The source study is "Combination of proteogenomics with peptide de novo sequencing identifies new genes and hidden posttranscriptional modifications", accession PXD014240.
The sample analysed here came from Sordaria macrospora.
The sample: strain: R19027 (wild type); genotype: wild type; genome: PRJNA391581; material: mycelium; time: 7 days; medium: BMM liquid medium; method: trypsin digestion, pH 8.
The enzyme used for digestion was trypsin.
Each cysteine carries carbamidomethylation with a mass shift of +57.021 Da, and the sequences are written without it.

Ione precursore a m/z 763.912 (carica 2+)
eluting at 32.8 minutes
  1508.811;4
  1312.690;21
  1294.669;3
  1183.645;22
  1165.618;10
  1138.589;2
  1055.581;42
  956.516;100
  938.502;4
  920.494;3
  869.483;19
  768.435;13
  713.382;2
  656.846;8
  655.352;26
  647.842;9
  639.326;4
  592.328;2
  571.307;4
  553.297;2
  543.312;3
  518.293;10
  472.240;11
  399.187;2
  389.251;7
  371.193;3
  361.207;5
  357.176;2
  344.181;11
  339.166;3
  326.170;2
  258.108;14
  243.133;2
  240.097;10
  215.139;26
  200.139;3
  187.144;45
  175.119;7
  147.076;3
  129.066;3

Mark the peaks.
* 175.119 = y1
* 187.144 = a2
* 215.139 = b2
* 240.097 = internal EQ-H2O
* 243.133 = internal LE
* 258.108 = internal EQ
* 326.170 = b3-H2O
* 339.166 = internal EQV-H2O
* 344.181 = b3
* 357.176 = internal EQV
* 371.193 = internal LEQ
* 389.251 = y3
* 472.240 = b4
* 518.293 = y4
* 543.312 = a5
* 553.297 = b5-H2O
* 571.307 = b5
* 592.328 = y10 2+
* 647.842 = y11-H2O 2+
* 655.352 = y5
* 656.846 = y11 2+
* 713.382 = y12 2+
* 768.435 = y6
* 869.483 = y7
* 938.502 = y8-H2O
* 956.516 = y8
* 1055.581 = y9
* 1183.645 = y10
* 1294.669 = y11-H2O
* 1312.690 = y11

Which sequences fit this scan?
* TLEQVSTLHETIR: confident, 99%

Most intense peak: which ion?
m/z 956.516 is identified as y8, representing the last 8 residues (STLHETIR), charge 1+.

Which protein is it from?
Coatomer subunit alpha (SMACR_03535, A0A8S8ZZB5), residues 529 to 541.